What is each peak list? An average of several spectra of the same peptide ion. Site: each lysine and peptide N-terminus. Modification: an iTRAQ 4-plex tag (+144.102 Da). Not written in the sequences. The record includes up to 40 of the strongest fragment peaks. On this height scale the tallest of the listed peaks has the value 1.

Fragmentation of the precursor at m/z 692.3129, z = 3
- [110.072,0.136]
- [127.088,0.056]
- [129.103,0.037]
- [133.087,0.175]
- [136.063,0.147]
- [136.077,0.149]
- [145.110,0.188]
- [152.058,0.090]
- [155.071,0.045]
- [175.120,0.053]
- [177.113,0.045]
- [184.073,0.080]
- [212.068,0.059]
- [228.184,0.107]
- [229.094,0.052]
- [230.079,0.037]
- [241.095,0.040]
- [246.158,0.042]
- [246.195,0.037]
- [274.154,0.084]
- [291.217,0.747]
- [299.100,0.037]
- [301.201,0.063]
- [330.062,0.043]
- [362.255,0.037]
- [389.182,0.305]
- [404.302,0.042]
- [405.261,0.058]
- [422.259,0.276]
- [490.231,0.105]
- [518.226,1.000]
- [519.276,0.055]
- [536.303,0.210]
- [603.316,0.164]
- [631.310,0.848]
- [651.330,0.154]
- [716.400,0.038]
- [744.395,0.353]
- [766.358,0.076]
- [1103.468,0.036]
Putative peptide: EDEILLGNS(ph)NDDNMK, near certain
Modifications: phosphorylation on S9; Share of listed intensity explained: 74%; Bond coverage: 10 of 14
Peak annotations: 145.11 (whole tag); 230.08 (int(ND)); 246.16 (a1); 274.15 (b1); 291.22 (y1); 389.18 (b2); 422.26 (y2); 490.23 (a3); 518.23 (b3); 519.28 (y3-NH3); 536.30 (y3); 603.32 (a4); 631.31 (b4); 651.33 (y4); 716.40 (a5); 744.40 (b5); 766.36 (y5)

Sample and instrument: The sample was obtained from Plasmodium falciparum. MS/MS fragmentation: HCD.